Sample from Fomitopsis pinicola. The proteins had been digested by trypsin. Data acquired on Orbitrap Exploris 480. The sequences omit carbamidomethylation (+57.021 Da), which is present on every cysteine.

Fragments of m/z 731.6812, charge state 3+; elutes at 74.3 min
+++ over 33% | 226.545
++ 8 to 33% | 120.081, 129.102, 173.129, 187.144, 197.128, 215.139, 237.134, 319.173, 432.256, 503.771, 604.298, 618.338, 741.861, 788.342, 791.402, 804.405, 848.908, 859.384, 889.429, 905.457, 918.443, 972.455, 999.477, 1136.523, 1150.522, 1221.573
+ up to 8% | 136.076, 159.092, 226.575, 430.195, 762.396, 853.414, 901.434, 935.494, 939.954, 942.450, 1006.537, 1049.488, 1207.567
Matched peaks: 319.173 y3 +GSR; 432.256 y4 +L; 618.338 y5 +W; 804.405 y7 +GE; 918.443 y8 +N; 1049.488 y9 +M; 1150.522 y10 +T; 1221.573 y11 +A; 788.342 b7; 859.384 b8 +A; 430.195 b8²⁺; 972.455 b9 +I; 159.092 Imm-W
Hits:
  DKTDAEQAIATMNGEWLGSR [0.99]
Calculated mass: 2192.0168 Da; Precursor mass error: +2.3 ppm; Backbone bonds with an ion: 10 of 19; Observed mass: 2192.022 Da; Order not shown by the fragments: D1-Q7, G14-E15, G18-R20